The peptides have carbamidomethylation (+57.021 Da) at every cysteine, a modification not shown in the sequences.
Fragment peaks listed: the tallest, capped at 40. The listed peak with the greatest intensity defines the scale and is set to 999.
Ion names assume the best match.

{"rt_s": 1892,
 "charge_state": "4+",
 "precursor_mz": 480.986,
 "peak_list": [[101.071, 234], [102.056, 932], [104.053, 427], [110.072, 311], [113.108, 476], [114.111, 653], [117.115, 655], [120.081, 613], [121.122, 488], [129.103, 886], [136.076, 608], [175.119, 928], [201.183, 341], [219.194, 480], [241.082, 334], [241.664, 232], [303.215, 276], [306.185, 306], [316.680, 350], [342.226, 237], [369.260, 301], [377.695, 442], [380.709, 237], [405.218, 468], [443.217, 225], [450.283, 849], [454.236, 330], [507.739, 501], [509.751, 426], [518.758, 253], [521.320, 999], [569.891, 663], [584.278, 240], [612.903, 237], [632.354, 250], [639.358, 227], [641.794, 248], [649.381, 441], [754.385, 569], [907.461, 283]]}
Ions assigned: [(175.12, "y_1"), (303.22, "y_2"), (450.28, "y_3"), (521.32, "y_4"), (649.38, "y_5"), (907.46, "y_7"), (454.24, "y_7++"), (518.76, "y_8++"), (584.28, "y_9++"), (641.79, "y_10++"), (342.23, "b_3"), (639.36, "b_6"), (754.39, "b_7"), (377.70, "b_7++"), (443.22, "b_8++"), (507.74, "b_9++"), (632.35, "y_5-NH3"), (316.68, "y_5-NH3++"), (380.71, "y_6-H2O++"), (509.75, "y_8-H2O++"), (101.07, "immonium Q"), (102.06, "immonium E"), (104.05, "immonium M"), (120.08, "immonium F")]
Leading candidate: GKRPAEDMEEEQAFKR
Match confidence: 0.99
Modified residues: none | Formula: C80H129N25O28S | Calculated mass: 1919.9160 Da | Intensity explained: 59% | Bond coverage: 10 of 15 | Species: Homo sapiens | Precursor neutral mass: 1919.915 Da | Residues whose order the peaks leave open: G1-R3, P4-E6

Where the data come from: The sample was sourced from Homo sapiens. The fragments were produced by HCD.